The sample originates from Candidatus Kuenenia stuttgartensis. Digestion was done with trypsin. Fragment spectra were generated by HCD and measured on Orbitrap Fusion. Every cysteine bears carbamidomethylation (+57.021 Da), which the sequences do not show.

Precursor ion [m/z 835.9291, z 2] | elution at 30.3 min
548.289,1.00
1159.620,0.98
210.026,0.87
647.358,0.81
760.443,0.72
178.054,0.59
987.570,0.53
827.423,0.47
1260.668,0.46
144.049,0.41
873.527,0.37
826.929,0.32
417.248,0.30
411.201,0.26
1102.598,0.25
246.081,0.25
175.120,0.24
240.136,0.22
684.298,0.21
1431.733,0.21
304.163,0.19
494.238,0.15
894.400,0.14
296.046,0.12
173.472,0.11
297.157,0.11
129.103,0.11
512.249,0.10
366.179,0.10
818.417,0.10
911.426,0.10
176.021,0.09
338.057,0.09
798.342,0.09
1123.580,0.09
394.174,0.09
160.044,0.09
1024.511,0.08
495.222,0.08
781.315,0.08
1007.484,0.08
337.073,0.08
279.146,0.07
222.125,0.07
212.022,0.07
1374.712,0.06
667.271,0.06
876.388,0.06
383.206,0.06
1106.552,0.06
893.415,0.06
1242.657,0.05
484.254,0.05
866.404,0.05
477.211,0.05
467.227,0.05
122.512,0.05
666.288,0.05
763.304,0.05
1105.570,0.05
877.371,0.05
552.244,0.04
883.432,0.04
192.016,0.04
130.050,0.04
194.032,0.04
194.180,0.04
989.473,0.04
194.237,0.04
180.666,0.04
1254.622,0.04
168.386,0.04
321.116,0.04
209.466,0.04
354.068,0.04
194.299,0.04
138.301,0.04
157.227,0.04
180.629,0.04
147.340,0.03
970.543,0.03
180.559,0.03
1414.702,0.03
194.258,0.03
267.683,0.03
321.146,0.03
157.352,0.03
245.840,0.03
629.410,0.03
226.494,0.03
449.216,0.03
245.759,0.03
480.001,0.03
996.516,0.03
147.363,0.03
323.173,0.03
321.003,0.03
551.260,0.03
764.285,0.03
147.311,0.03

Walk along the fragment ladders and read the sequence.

With a charge of 2+, the precursor at m/z 835.9291 amounts to 1669.844 Da as a neutral molecule.

The y series goes from the C-terminus, and its starting value is water plus a proton (19.018):
y1 175.120: +156.102 = R
y2 304.163: +129.043 = E
y3 417.248: +113.085 = L/I
y4 548.289: +131.041 = M
y5 647.358: +99.069 = V
y6 760.443: +113.085 = L/I
y7 873.527: +113.084 = L/I
y8 987.570: +114.043 = N
y9 1102.598: +115.028 = D
y10 1159.620: +57.022 = G
y11 1260.668: +101.048 = T
y12 1374.712: +114.044 = N
y13 1431.733: +57.021 = G
The gap from the last y ion to the whole peptide (MH+) is 239.12, which corresponds to a stretch of undetermined residues

Here is the b series, read from the N-terminus and starting from a proton (1.007):
b? 240.136: +239.129 = a stretch of undetermined residues
b? 297.157: +57.021 = G
b? 411.201: +114.044 = N
b? 512.249: +101.048 = T
b? 684.298: +172.049 = maybe D + G; order not shown
b? 798.342: +114.044 = N
b? 911.426: +113.084 = L/I
b? 1024.511: +113.085 = L/I
b? 1123.580: +99.069 = V
b? 1254.622: +131.042 = M
Mass difference, last b ion to MH+ minus H2O: 398.22 = a stretch of undetermined residues

Partial sequence: {239.129}GNTGDNLLVMLER. L is written for L/I.

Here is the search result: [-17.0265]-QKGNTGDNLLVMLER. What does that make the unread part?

- [-17.0265]-QK: calculated 239.127, observed 239.129
Calculated mass 1669.846 Da; observed 1669.844 Da.

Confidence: 0.99
Peaks accounted for:
548.29 y4
1159.62 y10
647.36 y5
760.44 y6
987.57 y8
827.42 p-NH3(2+)
1260.67 y11
873.53 y7
826.93 p-H2O(2+)
417.25 y3
411.20 b4
1102.60 y9
175.12 y1
240.14 b2
684.30 b7
1431.73 y13
304.16 y2
494.24 b5-H2O
894.40 b9-NH3
297.16 b3
512.25 b5
911.43 b9
798.34 b8
1123.58 b11
394.17 b4-NH3
1024.51 b10
495.22 b5-NH3
781.32 b8-NH3
1007.48 b10-NH3
279.15 b3-H2O
222.13 b2-H2O
1374.71 y12
667.27 b7-NH3
383.21 a4
1106.55 b11-NH3
893.42 b9-H2O
1242.66 y11-H2O
484.25 a5
666.29 b7-H2O
1105.57 b11-H2O
552.24 b6-NH3
883.43 a9
1254.62 b12
970.54 y8-NH3
1414.70 y13-NH3
996.52 a10
551.26 b6-H2O